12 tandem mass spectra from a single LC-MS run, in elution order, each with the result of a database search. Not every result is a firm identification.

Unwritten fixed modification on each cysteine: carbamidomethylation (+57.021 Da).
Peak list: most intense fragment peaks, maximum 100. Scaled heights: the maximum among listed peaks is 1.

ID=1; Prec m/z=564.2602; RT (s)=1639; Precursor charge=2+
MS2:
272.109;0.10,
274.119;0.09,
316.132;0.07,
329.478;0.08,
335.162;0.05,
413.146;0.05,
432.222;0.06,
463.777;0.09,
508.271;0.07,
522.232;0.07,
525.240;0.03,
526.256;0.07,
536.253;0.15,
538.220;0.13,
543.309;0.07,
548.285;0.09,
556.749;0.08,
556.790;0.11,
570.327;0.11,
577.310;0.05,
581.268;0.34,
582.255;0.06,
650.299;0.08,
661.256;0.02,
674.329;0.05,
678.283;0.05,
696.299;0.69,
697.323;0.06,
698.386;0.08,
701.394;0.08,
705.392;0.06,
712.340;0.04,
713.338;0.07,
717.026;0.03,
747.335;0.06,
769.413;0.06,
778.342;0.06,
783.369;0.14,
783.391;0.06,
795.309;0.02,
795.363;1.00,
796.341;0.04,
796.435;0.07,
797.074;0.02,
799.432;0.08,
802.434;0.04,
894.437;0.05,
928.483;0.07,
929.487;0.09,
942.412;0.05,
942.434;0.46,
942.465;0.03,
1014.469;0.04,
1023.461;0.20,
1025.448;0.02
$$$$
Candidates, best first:
* GYDFVNNGNK (prob. 60%)
Assigned peaks:
  432.222 y(4)
  582.255 b(5)
  678.283 b(6)-H2O
  696.299 b(6)

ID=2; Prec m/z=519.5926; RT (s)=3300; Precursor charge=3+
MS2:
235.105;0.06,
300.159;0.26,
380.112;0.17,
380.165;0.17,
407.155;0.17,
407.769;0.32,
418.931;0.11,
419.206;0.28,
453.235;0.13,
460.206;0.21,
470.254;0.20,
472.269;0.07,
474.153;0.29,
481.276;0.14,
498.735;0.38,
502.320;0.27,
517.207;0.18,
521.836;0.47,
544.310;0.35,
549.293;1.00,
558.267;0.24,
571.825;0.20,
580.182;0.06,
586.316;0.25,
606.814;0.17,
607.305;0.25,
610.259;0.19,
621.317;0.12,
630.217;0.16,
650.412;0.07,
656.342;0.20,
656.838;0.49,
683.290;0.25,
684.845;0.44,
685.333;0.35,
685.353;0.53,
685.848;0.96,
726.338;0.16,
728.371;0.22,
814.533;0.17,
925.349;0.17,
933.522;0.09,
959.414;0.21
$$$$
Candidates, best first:
* TSGVDFYDRDIIR (prob. 90%)
Elemental formula: C68H105N19O23 | Protein match: DUF2490 domain-containing protein (Fjoh_1881, A5FIQ0) | Residues the ladder does not order: F6-R13
Assigned peaks:
  460.206 b(5)
  549.293 y(8)^2+
  606.814 y(9)^2+
  656.342 y(10)^2+
  684.845 y(11)^2+
  685.353 y(11)^2+ iso1
  728.371 y(12)^2+

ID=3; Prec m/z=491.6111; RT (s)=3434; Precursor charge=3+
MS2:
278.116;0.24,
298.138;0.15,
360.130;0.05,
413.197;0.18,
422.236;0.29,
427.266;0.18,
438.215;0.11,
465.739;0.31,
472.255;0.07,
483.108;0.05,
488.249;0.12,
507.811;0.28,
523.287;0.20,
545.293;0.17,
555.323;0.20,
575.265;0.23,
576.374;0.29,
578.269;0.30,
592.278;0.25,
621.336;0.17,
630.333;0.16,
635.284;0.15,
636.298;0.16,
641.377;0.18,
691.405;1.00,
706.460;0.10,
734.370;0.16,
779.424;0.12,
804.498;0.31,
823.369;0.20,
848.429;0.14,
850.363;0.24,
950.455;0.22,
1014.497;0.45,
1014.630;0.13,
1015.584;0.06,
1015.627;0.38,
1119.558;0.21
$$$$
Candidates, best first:
* MGNGVPILDTVTKK (prob. 90%)
Elemental formula: C64H113N17O20S | Residues the ladder does not order: M1-G4, P6-I7, T10-K14
Assigned peaks:
  360.130 b(4)
  507.811 y(9)^2+
  576.374 y(5)
  691.405 y(6)
  804.498 y(7)
  1014.630 y(9)

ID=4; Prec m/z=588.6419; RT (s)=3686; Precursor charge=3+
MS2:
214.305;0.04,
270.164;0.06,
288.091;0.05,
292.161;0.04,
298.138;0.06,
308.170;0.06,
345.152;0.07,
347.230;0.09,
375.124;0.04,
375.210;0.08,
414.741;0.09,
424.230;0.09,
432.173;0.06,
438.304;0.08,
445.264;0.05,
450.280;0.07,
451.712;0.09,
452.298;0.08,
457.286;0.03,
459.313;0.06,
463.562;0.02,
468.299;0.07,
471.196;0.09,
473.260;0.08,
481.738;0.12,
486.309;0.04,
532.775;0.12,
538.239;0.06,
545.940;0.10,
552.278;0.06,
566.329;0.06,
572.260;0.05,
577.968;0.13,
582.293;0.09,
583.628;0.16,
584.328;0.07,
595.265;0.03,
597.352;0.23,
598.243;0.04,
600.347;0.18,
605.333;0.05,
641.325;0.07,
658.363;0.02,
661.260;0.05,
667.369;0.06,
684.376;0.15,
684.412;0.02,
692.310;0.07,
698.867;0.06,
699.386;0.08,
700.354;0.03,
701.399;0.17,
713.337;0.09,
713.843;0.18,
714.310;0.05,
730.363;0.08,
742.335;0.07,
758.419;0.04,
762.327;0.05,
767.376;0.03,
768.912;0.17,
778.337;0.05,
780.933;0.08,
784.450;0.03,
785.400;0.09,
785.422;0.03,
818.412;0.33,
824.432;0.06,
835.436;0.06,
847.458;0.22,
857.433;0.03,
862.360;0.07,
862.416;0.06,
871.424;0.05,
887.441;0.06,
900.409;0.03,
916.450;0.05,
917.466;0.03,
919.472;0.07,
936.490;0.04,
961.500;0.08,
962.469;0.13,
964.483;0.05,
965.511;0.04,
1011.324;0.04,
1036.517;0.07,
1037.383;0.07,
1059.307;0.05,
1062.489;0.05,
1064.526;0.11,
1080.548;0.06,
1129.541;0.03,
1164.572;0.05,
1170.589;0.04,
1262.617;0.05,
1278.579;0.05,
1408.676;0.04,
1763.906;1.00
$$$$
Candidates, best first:
* KPLFNTTDYSFFKR (prob. 99%)
Elemental formula: C84H122N20O22 | Residues the ladder does not order: P2-L3, F12-R14
Assigned peaks:
  292.161 b(5)-NH3^2+
  424.230 y(6)^2+
  432.173 int(NTTD)
  450.280 y(3)
  468.299 b(4)-H2O
  481.738 y(7)^2+
  486.309 b(4)
  545.940 y(13)^3+
  597.352 y(4)
  600.347 b(5)
  667.369 y(5)-NH3
  684.376 y(5)
  701.399 b(6)
  713.337 y(11)^2+
  784.450 b(7)-H2O
  785.422 b(7)-NH3
  818.412 y(13)^2+
  847.458 y(6)
  917.466 b(8)
  962.469 y(7)
  1080.548 b(9)
  1164.572 y(9)
  1408.676 y(11)-NH3
  1763.906 prec

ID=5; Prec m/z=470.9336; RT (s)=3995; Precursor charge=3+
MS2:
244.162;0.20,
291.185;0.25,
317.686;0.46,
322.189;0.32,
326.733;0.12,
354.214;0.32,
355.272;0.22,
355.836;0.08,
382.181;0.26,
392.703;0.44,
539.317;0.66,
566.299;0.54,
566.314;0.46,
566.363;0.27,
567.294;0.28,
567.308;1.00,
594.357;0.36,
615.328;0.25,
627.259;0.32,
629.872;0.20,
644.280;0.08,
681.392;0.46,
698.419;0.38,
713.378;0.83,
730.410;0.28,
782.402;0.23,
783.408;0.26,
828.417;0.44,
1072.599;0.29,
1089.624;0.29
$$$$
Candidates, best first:
* ALHPFFNIVQPK (prob. 90%)
Elemental formula: C69H103N17O15 | Protein match: Alpha-1,2-mannosidase, putative (SAMN05444388_105105, A0A1M5NS02) | Residues the ladder does not order: A1-H3, P4-F5, N7-Q10, P11-K12
Assigned peaks:
  244.162 y(2)
  322.189 b(3)
  354.214 y(3)-H2O
  566.314 b(5)
  681.392 y(6)-NH3
  698.419 y(6)
  713.378 b(6)
  1072.599 y(9)-NH3
  1089.624 y(9)

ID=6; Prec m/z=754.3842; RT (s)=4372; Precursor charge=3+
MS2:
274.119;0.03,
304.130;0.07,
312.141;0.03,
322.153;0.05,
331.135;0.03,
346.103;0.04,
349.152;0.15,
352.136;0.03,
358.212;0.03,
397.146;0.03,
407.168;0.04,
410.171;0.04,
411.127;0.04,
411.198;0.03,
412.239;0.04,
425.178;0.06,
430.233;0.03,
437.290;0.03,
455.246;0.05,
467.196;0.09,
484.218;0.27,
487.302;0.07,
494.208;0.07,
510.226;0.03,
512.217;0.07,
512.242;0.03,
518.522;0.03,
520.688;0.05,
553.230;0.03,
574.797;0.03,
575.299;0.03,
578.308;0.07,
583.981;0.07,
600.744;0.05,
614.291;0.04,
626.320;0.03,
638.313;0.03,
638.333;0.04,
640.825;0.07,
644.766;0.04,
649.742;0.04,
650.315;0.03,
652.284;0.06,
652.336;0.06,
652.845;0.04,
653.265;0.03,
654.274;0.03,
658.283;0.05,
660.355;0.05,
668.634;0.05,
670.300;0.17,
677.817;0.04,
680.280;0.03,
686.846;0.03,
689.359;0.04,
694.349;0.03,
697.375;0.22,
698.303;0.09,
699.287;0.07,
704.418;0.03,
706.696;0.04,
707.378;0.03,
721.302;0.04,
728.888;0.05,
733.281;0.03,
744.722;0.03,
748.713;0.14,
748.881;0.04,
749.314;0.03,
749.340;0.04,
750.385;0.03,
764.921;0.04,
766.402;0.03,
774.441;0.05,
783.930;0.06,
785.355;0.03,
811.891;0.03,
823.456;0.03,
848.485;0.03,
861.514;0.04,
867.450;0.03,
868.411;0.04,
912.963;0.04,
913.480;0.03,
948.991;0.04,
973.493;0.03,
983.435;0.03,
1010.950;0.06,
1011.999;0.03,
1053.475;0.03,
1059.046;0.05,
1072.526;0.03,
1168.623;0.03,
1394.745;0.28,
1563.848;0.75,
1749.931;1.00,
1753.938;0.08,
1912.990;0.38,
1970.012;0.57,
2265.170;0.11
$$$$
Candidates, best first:
* SGFGYWGILNNNAYKNTITK (prob. 90%)
Elemental formula: C104H153N27O30 | Protein match: Porin (SAMN05444388_101124, A0A1M5FVJ1) | Residues the ladder does not order: S1-G2, G7-I8, N10-Y14, K15-K20
Assigned peaks:
  274.119 b(3)-H2O
  331.135 b(4)-H2O
  349.152 b(4)
  430.233 int(NTIT)
  484.218 a(5)
  494.208 b(5)-H2O
  512.217 b(5)
  574.797 y(10)-H2O^2+
  575.299 y(10)-NH3^2+
  640.825 y(11)^2+
  670.300 a(6)
  680.280 b(6)-H2O
  697.375 y(12)^2+
  698.303 b(6)
  704.418 y(6)
  748.713 prec-NH3^3+
  868.411 b(8)
  1059.046 y(18)^2+
  1563.848 y(14)
  1749.931 y(15)
  1912.990 y(16)
  1970.012 y(17)

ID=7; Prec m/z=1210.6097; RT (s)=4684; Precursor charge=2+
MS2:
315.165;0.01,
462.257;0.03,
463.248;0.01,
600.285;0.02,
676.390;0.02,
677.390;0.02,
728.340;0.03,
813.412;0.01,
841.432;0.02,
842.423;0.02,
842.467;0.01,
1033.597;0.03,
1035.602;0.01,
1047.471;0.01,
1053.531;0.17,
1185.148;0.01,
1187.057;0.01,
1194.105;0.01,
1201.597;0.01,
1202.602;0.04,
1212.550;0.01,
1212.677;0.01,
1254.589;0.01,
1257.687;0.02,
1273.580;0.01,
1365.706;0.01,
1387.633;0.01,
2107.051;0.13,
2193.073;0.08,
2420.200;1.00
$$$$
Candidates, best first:
* NISPGMQITNESDPLFTISDLK (prob. 90%)
Elemental formula: C105H170N26O37S | Protein match: Membrane fusion protein, cobalt-zinc-cadmium efflux system (SAMN05444388_10748, A0A1M5QIK6) | Residues the ladder does not order: N1-I2, P4-M6, T9-D13, P14-F16, T17-I18, S19-K22
Assigned peaks:
  315.165 b(3)
  462.257 y(4)
  600.285 b(6)
  676.390 y(6)
  728.340 b(7)
  841.432 b(8)
  1033.597 y(9)
  1053.531 y(19)^2+
  1201.597 prec-H2O^2+
  1254.589 b(12)-H2O
  1387.633 b(13)
  2193.073 y(20)
  2420.200 prec

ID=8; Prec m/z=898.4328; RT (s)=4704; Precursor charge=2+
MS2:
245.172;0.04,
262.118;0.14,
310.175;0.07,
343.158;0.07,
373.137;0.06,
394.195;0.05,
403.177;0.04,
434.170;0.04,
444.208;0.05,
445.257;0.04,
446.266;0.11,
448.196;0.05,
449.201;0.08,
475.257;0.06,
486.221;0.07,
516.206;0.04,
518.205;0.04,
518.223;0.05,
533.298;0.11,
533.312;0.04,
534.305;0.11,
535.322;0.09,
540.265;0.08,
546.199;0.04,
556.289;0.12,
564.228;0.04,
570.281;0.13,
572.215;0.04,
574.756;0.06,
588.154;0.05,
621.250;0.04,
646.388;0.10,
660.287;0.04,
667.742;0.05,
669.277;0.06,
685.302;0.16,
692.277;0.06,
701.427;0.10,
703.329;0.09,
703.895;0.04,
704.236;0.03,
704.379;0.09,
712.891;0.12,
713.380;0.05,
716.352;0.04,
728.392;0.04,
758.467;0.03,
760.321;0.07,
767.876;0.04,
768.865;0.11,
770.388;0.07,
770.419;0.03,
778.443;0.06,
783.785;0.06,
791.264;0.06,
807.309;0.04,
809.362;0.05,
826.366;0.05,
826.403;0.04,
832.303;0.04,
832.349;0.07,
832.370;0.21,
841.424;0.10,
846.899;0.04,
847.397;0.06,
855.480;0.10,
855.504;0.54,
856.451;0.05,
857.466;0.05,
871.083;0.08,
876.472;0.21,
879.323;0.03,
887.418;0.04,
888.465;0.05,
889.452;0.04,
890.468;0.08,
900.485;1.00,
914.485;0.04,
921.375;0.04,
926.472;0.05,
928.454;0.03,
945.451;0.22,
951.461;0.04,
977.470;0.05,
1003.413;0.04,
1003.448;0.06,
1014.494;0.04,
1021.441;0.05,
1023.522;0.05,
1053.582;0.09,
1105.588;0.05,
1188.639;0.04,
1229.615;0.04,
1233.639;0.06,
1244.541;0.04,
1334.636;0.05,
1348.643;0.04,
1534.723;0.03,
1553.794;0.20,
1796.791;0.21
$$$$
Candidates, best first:
* NFWDEDLTEISGLTR (prob. 90%)
Elemental formula: C79H118N20O28 | Protein match: Tagaturonate reductase (SAMN05444388_10714, A0A1M5QGE0) | Residues the ladder does not order: N1-F2, G12-R15
Assigned peaks:
  262.118 b(2)
  446.266 y(4)
  448.196 b(3)
  533.298 y(5)
  546.199 b(4)-NH3
  646.388 y(6)
  692.277 b(5)
  767.876 y(13)^2+
  807.309 b(6)
  876.472 y(8)
  1003.413 b(8)-H2O
  1021.441 b(8)
  1233.639 y(11)
  1348.643 y(12)
  1534.723 y(13)

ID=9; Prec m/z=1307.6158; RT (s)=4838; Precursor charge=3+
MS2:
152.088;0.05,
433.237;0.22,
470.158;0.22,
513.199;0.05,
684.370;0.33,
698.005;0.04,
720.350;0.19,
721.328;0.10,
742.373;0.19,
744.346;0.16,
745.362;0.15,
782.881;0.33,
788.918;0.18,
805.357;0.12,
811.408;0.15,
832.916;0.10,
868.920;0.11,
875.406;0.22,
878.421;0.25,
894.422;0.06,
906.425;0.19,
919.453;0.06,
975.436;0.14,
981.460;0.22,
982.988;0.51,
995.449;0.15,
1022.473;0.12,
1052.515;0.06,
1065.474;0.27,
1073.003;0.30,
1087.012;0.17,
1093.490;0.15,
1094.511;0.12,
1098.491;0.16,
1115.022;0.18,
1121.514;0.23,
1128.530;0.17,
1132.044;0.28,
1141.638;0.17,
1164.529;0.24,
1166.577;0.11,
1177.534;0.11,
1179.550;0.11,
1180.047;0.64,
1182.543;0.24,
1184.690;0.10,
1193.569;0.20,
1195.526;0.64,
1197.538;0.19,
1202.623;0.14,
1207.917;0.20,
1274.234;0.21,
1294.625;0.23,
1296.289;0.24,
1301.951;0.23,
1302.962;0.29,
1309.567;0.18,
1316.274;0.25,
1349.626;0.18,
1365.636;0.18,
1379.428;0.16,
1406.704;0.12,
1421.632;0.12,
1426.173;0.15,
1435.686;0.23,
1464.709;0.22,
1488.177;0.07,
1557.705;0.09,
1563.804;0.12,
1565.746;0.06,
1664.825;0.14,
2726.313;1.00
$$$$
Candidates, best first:
* FLAWDSWSAMPYDATTIQTATPATLEAGNDYVAQSK (prob. 90%)
Elemental formula: C176H258N42O58S | Protein match: SusC/RagA family TonB-linked outer membrane protein (BKM63_00020, A0A1J7BYC7) | Residues the ladder does not order: F1-S6, A9-M10, P11-I17, Q18-A20, P22-T24, L25-E26, G28-V32, A33-K36
Assigned peaks:
  433.237 y(4)
  720.350 b(6)
  832.916 y(16)^2+
  878.421 a(7)
  906.425 b(7)
  975.436 b(8)-H2O
  981.460 y(9)
  982.988 y(19)^2+
  1052.515 y(10)
  1132.044 y(22)-NH3^2+
  1164.529 y(11)-NH3
  1177.534 b(10)-H2O
  1195.526 b(10)
  1294.625 y(12)
  1301.951 prec-NH3^3+
  1464.709 y(28)^2+
  1563.804 y(15)
  1664.825 y(16)
  2726.313 y(26)

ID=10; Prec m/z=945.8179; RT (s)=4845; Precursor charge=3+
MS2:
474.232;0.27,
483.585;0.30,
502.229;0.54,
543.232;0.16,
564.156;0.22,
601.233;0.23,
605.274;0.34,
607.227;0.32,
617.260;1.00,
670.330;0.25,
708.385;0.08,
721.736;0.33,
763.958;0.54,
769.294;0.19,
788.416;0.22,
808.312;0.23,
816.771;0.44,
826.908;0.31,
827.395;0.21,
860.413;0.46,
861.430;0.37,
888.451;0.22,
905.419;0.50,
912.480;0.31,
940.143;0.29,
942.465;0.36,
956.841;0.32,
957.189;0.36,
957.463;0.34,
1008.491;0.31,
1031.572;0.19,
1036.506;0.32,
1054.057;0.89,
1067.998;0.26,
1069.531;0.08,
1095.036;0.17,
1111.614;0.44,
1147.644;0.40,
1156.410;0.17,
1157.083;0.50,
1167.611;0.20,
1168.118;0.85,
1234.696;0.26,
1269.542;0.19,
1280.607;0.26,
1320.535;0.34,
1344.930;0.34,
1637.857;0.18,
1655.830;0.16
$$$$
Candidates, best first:
* [Gln->pyro-Glu]-QYNLDLPNTAGDILFGKFGIEAGKDR (prob. 60%)
Assigned peaks:
  474.232 a(4)
  502.229 b(4)
  617.260 b(5)
  788.416 y(7)
  827.395 b(7)
  940.143 prec-NH3^3+
  1167.611 y(22)^2+

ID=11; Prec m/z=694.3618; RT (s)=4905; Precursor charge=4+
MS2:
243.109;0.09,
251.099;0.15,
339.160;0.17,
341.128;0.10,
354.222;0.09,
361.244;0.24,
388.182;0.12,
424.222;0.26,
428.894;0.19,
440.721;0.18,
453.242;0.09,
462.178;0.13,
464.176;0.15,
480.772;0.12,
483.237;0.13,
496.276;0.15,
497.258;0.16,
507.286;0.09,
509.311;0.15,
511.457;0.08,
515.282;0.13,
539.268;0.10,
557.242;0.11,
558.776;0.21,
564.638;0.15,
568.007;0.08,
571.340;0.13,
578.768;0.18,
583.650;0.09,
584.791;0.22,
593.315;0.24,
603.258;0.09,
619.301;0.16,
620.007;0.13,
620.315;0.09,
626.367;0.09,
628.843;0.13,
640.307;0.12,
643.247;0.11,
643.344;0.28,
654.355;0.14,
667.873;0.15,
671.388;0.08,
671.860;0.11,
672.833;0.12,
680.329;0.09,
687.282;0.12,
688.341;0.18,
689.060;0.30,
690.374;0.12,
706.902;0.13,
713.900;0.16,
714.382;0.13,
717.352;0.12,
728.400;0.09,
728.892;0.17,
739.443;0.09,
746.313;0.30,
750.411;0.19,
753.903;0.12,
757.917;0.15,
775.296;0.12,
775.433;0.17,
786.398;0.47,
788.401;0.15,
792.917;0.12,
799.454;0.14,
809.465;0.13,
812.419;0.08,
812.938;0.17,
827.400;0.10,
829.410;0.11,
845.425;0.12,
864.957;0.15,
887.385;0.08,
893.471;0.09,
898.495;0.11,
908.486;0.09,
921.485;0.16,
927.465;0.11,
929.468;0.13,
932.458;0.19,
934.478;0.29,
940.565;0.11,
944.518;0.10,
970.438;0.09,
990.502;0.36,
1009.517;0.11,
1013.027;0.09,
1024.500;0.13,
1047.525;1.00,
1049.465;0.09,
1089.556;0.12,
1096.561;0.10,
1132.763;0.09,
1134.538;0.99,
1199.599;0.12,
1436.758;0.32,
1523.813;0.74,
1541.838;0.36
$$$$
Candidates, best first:
* EKESELKVNQVGLSVSGGFDYFITK (prob. 90%)
Elemental formula: C125H196N30O41 | Protein match: Outer membrane protein beta-barrel domain-containing protein (SAMN05444388_104137, A0A1M5MDL2) | Residues the ladder does not order: E1-E5, L6-Q10, G12-S14, Y21-F22, I23-K25
Assigned peaks:
  361.244 y(3)
  424.222 int(YFI)
  428.894 b(11)^3+
  558.776 y(10)-H2O^2+
  584.791 b(10)-NH3^2+
  593.315 b(10)^2+
  603.258 b(5)
  654.355 y(5)-NH3
  671.388 y(5)
  786.398 y(6)
  812.419 b(15)-NH3^2+
  827.400 b(7)-NH3
  921.485 b(18)^2+
  990.502 y(8)
  1047.525 y(9)
  1134.538 y(10)
  1436.758 b(13)-H2O
  1523.813 b(14)-H2O
  1541.838 b(14)

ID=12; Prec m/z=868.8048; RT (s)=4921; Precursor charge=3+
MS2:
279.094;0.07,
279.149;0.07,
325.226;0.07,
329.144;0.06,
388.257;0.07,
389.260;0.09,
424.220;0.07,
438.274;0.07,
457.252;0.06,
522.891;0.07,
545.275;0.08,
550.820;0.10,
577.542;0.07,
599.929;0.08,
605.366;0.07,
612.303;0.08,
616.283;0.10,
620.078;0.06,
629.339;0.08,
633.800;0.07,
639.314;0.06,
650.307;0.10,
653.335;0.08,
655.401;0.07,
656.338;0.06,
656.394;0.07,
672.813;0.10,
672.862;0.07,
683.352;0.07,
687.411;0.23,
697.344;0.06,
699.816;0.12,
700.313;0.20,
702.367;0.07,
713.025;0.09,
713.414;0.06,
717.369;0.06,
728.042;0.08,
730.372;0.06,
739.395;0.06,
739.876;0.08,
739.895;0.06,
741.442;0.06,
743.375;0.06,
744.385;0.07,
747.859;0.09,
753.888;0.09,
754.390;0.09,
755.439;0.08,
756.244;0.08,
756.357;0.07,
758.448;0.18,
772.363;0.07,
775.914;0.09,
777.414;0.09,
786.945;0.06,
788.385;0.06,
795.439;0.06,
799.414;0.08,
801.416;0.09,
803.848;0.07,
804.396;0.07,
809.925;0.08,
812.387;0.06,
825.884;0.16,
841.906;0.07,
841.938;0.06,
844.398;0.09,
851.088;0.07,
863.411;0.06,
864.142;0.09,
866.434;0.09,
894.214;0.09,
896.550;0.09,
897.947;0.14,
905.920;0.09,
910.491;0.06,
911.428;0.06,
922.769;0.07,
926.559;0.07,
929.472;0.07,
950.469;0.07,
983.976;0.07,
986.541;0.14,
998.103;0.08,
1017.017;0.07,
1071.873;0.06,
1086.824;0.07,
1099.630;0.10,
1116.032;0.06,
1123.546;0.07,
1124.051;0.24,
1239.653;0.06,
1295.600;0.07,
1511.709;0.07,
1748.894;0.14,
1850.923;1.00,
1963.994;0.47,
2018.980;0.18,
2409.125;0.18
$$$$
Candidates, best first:
* TKVLYCETVSNPLLEVADIAGLAK (prob. 90%)
Elemental formula: C116H194N28O37S | Residues the ladder does not order: T1-Y5, C6-N11, P12-L13, E15-V16, I19-A20, G21-K24
Assigned peaks:
  388.257 y(4)
  605.366 b(5)
  639.314 b(11)-H2O^2+
  655.401 y(13)^2+
  687.411 y(7)
  744.385 b(13)-H2O^2+
  758.448 y(8)
  801.416 b(14)-NH3^2+
  809.925 b(14)^2+
  986.541 y(10)
  1017.017 b(18)^2+
  1099.630 y(11)
Probable co-eluting peptide: TYTGYHFTVVNDLLGGGEFFDNTVASLRPAGR, charge 4, m/z 869.43; its peaks: y(9) 926.559, b(13) 1511.709, y(18) 1850.923, y(19) 1963.994

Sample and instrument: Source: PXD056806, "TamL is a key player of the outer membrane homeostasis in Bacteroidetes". Sample from Flavobacterium johnsoniae. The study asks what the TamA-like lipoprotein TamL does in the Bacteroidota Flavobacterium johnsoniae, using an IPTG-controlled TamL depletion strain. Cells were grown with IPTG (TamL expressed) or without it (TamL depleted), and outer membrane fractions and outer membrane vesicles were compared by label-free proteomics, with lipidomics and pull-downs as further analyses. Conditions of this sample: medium: CYE medium. The digestion used trypsin. Instrument for these spectra: timsTOF Pro.